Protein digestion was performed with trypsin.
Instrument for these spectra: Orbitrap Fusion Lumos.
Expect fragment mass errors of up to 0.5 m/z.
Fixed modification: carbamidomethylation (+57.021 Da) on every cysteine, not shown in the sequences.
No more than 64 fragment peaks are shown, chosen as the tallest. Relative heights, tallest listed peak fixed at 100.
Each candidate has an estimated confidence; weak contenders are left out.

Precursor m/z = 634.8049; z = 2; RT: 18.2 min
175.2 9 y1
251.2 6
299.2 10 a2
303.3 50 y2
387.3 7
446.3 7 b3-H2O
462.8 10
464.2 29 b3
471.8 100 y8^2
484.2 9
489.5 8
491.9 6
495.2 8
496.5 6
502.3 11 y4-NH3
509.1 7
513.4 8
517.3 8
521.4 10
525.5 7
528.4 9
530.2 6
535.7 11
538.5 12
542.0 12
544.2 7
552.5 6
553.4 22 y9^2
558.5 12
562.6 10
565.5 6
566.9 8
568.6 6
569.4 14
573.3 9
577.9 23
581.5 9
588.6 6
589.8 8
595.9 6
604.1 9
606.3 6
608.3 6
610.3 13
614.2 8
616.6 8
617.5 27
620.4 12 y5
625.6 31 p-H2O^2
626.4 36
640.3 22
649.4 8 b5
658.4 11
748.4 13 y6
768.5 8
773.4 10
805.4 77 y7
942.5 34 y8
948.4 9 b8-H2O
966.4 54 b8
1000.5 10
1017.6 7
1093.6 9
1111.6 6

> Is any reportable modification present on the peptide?
No reportable modification.

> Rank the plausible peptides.
YYHGQTTDKR - 99%

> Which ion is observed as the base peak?
m/z 471.8 corresponds to y8^2, i.e. the last 8 residues (HGQTTDKR), charge 2+.

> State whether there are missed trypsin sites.
The number of missed sites is 1: after K9.

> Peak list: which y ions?
y1, y2, y5, y6, y7, y8 and y9.